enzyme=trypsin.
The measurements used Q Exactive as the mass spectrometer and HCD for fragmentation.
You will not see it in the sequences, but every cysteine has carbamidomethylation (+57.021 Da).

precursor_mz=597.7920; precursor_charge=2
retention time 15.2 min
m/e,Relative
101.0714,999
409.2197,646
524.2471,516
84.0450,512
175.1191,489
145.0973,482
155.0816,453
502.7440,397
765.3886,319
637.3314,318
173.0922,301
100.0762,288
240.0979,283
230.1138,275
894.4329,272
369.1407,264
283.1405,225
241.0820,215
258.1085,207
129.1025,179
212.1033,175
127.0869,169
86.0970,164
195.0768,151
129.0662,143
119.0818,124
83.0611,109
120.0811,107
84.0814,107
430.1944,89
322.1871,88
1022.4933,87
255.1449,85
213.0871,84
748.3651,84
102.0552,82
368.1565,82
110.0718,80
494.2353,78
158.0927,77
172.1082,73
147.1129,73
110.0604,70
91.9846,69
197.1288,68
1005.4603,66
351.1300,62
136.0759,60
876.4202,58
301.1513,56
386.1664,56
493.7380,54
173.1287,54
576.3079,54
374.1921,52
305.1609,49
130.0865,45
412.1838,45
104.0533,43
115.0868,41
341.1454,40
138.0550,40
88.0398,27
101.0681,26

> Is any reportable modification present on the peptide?
No, none.

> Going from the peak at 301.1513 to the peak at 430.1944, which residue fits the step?
Taking the difference yields 129.0431, in agreement with glutamate (E), residue mass 129.0426.

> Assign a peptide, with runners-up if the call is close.
ATQEQIDSFR [almost certain]

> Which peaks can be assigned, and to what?
  84.0450 immonium E-H2O
  86.0970 immonium L/I
  88.0398 immonium D
  101.0714 immonium Q
  102.0552 immonium E
  120.0811 immonium F
  145.0973 a2
  155.0816 b2-H2O
  158.0927 y1-NH3
  173.0922 b2
  175.1191 y1
  212.1033 int TQ-H2O
  230.1138 int TQ
  240.0979 int QE-H2O
  258.1085 int QE
  283.1405 b3-H2O
  301.1513 b3
  305.1609 y2-NH3
  322.1871 y2
  368.1565 int QEQ-H2O
  374.1921 y6-H2O(2+)
  386.1664 int QEQ
  409.2197 y3
  412.1838 b4-H2O
  430.1944 b4
  502.7440 y8-H2O(2+)
  524.2471 y4
  637.3314 y5
  748.3651 y6-NH3
  765.3886 y6
  876.4202 y7-H2O
  894.4329 y7
  1005.4603 y8-NH3
  1022.4933 y8